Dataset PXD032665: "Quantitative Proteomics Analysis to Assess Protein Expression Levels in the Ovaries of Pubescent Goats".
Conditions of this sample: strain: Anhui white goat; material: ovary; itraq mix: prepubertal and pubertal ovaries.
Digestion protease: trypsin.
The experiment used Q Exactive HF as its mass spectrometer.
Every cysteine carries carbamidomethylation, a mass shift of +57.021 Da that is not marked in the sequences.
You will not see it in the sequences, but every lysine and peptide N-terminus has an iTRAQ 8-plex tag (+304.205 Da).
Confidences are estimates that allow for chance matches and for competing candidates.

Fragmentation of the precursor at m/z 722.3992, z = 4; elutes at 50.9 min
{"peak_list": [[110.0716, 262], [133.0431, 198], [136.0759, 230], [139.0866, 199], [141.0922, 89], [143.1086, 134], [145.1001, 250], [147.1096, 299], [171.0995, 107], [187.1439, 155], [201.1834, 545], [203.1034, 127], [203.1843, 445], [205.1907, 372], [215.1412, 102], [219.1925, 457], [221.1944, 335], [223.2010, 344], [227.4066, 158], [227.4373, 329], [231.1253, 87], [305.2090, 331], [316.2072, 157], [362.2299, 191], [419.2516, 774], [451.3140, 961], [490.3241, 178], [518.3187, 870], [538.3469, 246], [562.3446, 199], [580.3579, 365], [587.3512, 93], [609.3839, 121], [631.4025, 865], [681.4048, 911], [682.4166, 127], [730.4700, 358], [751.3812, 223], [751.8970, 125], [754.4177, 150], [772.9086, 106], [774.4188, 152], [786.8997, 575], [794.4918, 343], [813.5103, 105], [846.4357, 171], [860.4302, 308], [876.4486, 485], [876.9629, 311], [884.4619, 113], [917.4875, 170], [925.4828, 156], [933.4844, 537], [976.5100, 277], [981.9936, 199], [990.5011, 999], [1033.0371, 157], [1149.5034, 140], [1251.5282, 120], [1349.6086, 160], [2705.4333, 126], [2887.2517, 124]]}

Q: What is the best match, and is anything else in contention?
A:
#1 NVLVTLYERDEDNNLLTEK | 99%

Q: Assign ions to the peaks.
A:
m/z 136.0759: imm(Y)
m/z 305.2090: whole tag
m/z 419.2516: b1
m/z 451.3140: y1
m/z 490.3241: a2
m/z 518.3187: b2
m/z 562.3446: y2-H2O
m/z 580.3579: y2
m/z 631.4025: b3
m/z 681.4048: y3
m/z 730.4700: b4
m/z 754.4177: b10++
m/z 794.4918: y4
m/z 813.5103: b5-H2O
m/z 876.4486: b12++
m/z 933.4844: b13++
m/z 981.9936: b14-NH3++
m/z 990.5011: b14++

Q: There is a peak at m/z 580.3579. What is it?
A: The identity of the m/z 580.3579 peak is y2: the last 2 residues (EK), charge 1+.